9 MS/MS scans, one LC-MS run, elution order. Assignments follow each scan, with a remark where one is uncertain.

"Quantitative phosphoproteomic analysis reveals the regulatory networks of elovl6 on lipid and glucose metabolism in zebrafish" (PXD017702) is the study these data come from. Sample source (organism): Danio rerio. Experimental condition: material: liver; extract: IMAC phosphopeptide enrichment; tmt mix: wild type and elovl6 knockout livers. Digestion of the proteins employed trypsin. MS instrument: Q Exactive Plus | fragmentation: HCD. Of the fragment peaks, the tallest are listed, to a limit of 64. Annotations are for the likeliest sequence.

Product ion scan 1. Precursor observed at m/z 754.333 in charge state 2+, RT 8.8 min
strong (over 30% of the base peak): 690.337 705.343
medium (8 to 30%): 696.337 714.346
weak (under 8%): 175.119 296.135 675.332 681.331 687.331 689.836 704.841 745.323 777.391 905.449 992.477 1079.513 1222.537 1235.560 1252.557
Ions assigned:
175.119  y1
777.391  b7
905.449  b9
992.477  b10
1079.513  b11
1235.560  b13-H3PO4
705.343  parent-H3PO4++
745.323  parent-H2O++
Sequence: [TMT6plex]-GGSSSTAGASSS[Phospho]SR
P(correct): 40%
Also possible: [TMT6plex]-GGSSSTAGASSSS[Phospho]R 40%
The site of the modification is ambiguous.

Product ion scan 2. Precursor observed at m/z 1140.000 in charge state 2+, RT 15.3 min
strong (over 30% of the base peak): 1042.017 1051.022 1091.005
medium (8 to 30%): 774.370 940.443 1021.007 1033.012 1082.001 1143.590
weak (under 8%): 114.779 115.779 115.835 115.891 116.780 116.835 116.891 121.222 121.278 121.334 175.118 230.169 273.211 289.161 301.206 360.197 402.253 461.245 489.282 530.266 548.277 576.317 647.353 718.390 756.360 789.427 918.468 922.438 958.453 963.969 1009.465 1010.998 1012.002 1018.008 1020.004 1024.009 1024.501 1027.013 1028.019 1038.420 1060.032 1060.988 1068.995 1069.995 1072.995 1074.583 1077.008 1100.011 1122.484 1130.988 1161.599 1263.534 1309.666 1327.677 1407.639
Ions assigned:
175.118  y1
289.161  y2
360.197  y3
461.245  y4
548.277  y5
774.370  y7
1038.420  y9
301.206  b1
402.253  b2
489.282  b3
576.317  b4
647.353  b5
718.390  b6
789.427  b7
918.468  b8
530.266  y5-H2O
756.360  y7-H2O
940.443  y9-H3PO4
1263.534  y11-H3PO4
1143.590  b10-H3PO4
1407.639  b12-H3PO4
273.211  a1
1091.005  parent-H3PO4++
1130.988  parent-H2O++
230.169  intact tag
Sequence: [TMT6plex]-ATSSAAAERS[Phospho]PS[Phospho]PESTANR
P(correct): 99%
Also possible: none in contention

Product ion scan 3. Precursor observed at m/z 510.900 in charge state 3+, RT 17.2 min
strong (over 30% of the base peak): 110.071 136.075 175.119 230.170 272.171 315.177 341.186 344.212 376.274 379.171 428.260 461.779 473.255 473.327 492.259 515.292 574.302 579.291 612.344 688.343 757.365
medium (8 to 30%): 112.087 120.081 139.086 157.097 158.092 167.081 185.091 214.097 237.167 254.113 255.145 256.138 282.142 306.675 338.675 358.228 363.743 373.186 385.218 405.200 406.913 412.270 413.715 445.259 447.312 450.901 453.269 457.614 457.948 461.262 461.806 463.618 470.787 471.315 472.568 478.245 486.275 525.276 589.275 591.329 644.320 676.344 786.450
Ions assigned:
175.119  y1
379.171  y3
492.259  y4
579.291  y5
676.344  y6
338.675  y6++
344.212  b1
473.255  b2
574.302  b3
688.343  b4
158.092  y1-NH3
315.177  y3-CH4SO
428.260  y4-CH4SO
515.292  y5-CH4SO
612.344  y6-CH4SO
306.675  y6-CH4SO++
373.186  y7-H3PO4++
757.365  b5-H3PO4
445.259  a2
112.087  immonium R-NH3
230.170  intact tag
Sequence: [TMT6plex]-NETNS[Phospho]PSLGM[Oxidation]R
P(correct): 99%
Also possible: none in contention

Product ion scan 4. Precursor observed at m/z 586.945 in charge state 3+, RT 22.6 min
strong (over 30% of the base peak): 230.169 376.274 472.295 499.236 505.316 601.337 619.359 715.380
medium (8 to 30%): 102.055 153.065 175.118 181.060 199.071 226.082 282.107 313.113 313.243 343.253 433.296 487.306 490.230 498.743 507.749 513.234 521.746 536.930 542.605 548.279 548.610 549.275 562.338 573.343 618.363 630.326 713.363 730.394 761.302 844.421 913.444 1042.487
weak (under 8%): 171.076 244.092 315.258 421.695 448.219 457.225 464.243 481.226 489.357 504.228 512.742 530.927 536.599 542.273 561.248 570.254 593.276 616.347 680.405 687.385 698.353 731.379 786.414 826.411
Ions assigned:
376.274  y1
505.316  y2
619.359  y3
343.253  b1
472.295  b2
601.337  b3
715.380  b4
844.421  b5
487.306  y2-H2O
730.394  y4-H2O
731.379  y4-NH3
698.353  b4-NH3
826.411  b5-H2O
913.444  b6-H3PO4
1042.487  b7-H3PO4
315.258  a1
573.343  a3
687.385  a4
226.082  internal EN-H2O
244.092  internal EN
102.055  immonium E
230.169  intact tag
Sequence: [TMT6plex]-IEENES[Phospho]ENEK[TMT6plex]
P(correct): 99%
Also possible: none in contention

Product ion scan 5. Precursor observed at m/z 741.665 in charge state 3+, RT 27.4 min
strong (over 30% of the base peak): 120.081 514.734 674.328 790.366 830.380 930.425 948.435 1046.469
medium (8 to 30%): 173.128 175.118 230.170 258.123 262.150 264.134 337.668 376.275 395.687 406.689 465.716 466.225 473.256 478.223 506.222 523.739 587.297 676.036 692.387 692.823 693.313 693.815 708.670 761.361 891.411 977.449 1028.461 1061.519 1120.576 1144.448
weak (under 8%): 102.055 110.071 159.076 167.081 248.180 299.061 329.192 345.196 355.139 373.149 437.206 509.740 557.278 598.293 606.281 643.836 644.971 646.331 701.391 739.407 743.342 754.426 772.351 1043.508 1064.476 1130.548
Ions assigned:
175.118  y1
262.150  y2
478.223  y4
606.281  y5
693.313  y6
790.366  y7
395.687  y7++
891.411  y8
948.435  y9
1061.519  y10
345.196  b1
473.256  b2
587.297  b3
674.328  b4
761.361  b5
772.351  y7-H2O
437.206  y8-H2O++
930.425  y9-H2O
465.716  y9-H2O++
1043.508  y10-H2O
1130.548  y11-H2O
830.380  b6-H3PO4
977.449  b7-H3PO4
1064.476  b8-H3PO4
1144.448  b8-H2O
646.331  a4
159.076  internal GT
102.055  immonium E
120.081  immonium F
230.170  intact tag
Sequence: [TMT6plex]-DQNSSS[Phospho]FSIGTPSQSESR
P(correct): 70%
Also possible: [TMT6plex]-DQNSSSFS[Phospho]IGTPSQSESR 25%
The site of the modification is ambiguous.

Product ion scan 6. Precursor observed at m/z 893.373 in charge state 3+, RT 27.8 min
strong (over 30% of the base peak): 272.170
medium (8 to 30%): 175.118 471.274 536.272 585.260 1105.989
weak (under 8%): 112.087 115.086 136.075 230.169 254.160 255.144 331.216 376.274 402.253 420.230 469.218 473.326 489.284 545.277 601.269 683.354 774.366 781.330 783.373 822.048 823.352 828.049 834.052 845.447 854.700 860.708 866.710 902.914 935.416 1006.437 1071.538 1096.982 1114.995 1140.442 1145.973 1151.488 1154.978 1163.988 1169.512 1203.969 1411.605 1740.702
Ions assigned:
175.118  y1
272.170  y2
935.416  y7
1151.488  y9
1411.605  y11
331.216  b1
402.253  b2
781.330  b5
469.218  b6++
1203.969  b17++
254.160  y2-H2O
255.144  y2-NH3
1006.437  y16-H3PO4++
471.274  b3-H3PO4
683.354  b5-H3PO4
420.230  b6-H3PO4++
1169.512  b8-H3PO4
585.260  b8-H3PO4++
823.352  b12-H3PO4++
1154.978  b17-H3PO4++
860.708  parent-H3PO4+++
112.087  immonium R-NH3
136.075  immonium Y
230.169  intact tag
Sequence: [TMT6plex]-TAS[Phospho]PDRYS[Phospho]PYTDEQYQDPR
P(correct): 98%
Also possible: none in contention

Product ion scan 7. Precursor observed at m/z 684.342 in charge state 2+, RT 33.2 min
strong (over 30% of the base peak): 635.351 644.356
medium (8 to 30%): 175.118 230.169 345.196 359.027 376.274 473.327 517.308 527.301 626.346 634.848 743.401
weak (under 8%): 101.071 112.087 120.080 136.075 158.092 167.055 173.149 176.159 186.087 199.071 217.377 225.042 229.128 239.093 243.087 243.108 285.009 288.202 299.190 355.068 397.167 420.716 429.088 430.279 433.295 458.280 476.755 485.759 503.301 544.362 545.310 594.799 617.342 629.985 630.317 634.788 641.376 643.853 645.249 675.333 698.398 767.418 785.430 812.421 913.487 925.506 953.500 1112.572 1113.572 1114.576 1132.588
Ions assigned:
175.118  y1
430.279  y4
517.308  y5
743.401  y7
345.196  b1
458.280  b2
158.092  y1-NH3
229.128  y2-NH3
812.421  y8-H3PO4
925.506  y9-H3PO4
527.301  b3-H3PO4
635.351  parent-H3PO4++
675.333  parent-H2O++
112.087  immonium R-NH3
230.169  intact tag
Sequence: [TMT6plex]-DIS[Phospho]PESLAAR
P(correct): 99%
Also possible: none in contention

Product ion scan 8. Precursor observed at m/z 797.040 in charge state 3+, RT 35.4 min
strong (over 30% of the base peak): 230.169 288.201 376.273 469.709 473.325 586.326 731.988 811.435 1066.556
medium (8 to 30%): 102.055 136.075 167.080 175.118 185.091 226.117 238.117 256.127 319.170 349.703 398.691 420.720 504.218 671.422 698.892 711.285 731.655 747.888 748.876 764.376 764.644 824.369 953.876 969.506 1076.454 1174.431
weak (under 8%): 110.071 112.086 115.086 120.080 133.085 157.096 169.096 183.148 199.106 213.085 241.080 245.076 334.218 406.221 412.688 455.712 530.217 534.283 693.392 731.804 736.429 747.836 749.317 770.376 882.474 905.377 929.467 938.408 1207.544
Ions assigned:
175.118  y1
319.170  y3
586.326  y6
811.435  y8
406.221  y8++
882.474  y9
969.506  y10
1066.556  y11
711.285  b5-H3PO4
824.369  b6-H3PO4
938.408  b7-H3PO4
764.376  parent-H3PO4+++
238.117  internal PSA-H2O
256.127  internal PSA
112.086  immonium R-NH3
230.169  intact tag
Sequence: [TMT6plex]-SS[Phospho]TGS[Phospho]LNSSLPSAPQPAVGSR
P(correct): 30%
Also possible: [TMT6plex]-S[Phospho]STGS[Phospho]LNSSLPSAPQPAVGSR 20%; [TMT6plex]-SST[Phospho]GS[Phospho]LNSSLPSAPQPAVGSR 15%; [TMT6plex]-S[Phospho]S[Phospho]TGSLNSSLPSAPQPAVGSR 15%
The site of the modification is ambiguous.

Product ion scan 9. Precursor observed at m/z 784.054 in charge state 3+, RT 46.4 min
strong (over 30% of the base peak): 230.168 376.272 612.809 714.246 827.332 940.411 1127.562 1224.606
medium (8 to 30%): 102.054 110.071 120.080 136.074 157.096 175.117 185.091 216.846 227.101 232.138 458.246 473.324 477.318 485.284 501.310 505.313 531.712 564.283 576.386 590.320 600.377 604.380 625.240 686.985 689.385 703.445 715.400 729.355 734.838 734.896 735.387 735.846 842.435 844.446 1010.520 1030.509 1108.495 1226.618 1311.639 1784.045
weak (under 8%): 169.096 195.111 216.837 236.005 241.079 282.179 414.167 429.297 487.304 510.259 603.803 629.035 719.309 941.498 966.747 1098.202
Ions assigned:
175.117  y1
232.138  y2
501.310  y5
600.377  y6
715.400  y7
844.446  y8
1030.509  y10
1127.562  y11
564.283  y11++
1224.606  y12
612.809  y12++
1311.639  y13
714.246  b4
827.332  b5
940.411  b6
603.803  y12-H2O++
729.355  b5-H3PO4
842.435  b6-H3PO4
941.498  b7-H3PO4
1108.495  b8-H2O
157.096  internal VG
185.091  internal SP
195.111  internal PP
625.240  internal PPGEED
102.054  immonium E
230.168  intact tag
Sequence: [TMT6plex]-SDS[Phospho]DLLVSPPGEEDVGLVGR
P(correct): 60%
Also possible: [TMT6plex]-S[Phospho]DSDLLVSPPGEEDVGLVGR 40%
The site of the modification is ambiguous.